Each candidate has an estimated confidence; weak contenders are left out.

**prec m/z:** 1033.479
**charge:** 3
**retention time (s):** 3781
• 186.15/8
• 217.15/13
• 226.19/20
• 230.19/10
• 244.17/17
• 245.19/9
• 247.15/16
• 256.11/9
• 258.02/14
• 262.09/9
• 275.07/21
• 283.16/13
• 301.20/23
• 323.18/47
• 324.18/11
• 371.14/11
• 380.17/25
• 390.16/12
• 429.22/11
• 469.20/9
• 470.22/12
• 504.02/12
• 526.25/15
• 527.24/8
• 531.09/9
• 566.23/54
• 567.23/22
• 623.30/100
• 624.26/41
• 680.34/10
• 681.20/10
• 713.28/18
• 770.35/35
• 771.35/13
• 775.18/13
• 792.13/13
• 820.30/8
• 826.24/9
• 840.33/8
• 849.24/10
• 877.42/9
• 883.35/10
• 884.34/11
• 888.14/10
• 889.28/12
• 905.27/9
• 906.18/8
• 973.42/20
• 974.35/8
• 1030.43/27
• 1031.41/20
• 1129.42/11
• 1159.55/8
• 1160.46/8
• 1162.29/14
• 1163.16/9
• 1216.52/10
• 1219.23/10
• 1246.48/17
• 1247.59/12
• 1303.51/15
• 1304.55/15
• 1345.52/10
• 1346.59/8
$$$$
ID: NC[+57.0215]GGDC[+57.0215]KPC[+57.0215]IC[+57.0215]TGSEVSSVFIFPPK[+57.0215]PK
Certainty: 0.50
Other candidates: NC[+57.0215]GGDC[+57.0215]KPC[+57.0215]IC[+57.0215]TGSEVSSVFIFPPKPK[+57.0215] 0.10; NC[+57.0215]GGDC[+57.0215]KPC[+57.0215]IC[+57.0215]TGSE[+57.0215]VSSVFIFPPKPK 0.10
The doubt is over which residue is modified.
Measured neutral mass: 3097.415 Da
Peak identities (first sequence):
- y5+, 623.30
- y5+ M+1, 624.26
- y6+, 770.35
- y8+, 1030.43
- b2+, 275.07
- y8+ M+1, 1031.41
- y2+, 244.17
- y11+, 1303.51
- y11+ M+1, 1304.55
- y4+, 526.25
- b10+, 1162.29
- b2-NH3+, 258.02
- y6+ M+1, 771.35
- b7+, 792.13
- b7-NH3+ or b14-H2O++, 775.18
- b5+, 504.02
- y3+, 429.22
- y9+, 1129.42
- b15++, 849.24
- y7+, 883.35
- y10+, 1216.52
- b10+ M+1, 1163.16

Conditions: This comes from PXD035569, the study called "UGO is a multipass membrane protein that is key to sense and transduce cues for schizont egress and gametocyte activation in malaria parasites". The sample comes from Plasmodium berghei ANKA. Experimental condition: strain: ANKA; material: purified gametocytes; extract: co-immunoprecipitation, on-bead trypsin digest. The proteins were cleaved with trypsin. Run on Orbitrap Fusion Lumos. Fragments were measured at unit resolution, so match them within 0.5 m/z.